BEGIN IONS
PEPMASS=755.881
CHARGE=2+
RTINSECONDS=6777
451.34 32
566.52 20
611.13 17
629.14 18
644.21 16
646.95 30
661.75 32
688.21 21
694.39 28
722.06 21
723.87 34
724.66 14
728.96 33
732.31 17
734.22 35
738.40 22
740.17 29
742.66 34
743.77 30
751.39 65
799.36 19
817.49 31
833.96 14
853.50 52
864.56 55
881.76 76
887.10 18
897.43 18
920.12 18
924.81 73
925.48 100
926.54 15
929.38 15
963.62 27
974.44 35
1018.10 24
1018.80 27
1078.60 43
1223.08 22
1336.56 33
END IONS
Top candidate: TSMLDVIGQDYIR
Confidence in the match: firm, 99%
Mods: none; Chemical formula: C65H107N17O22S; Share of listed intensity explained: 31%; From protein: ABC transporter permease (CPZ25_008145, A0A4P9C959); Organism: Eubacterium maltosivorans; Measured neutral mass: 1509.747 Da
Assigned peaks: y3+ 451.34, y4+ 566.52, y11++ 661.75, y5+ 694.39, y6+ 751.39, b8-H2O+ 799.36, b8+ 817.49, y7+ 864.56, y8+ 963.62, y9+ 1078.60, b12+ 1336.56

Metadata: The sample was taken from Eubacterium maltosivorans. Eubacterium maltosivorans, a human intestinal acetogen, was grown on lactate plus acetate, on H2/CO2, or on glucose to find proteins involved in lactate use and in the Wood-Ljungdahl pathway. Cell proteomes from each growth condition (three biological replicates each) were compared. Recorded for this sample: material: cells; time: late exponential phase. Cleavage enzyme: trypsin. The instrument was LTQ Orbitrap, and the fragmentation method was CID. Fragment m/z values are accurate only to about 0.5.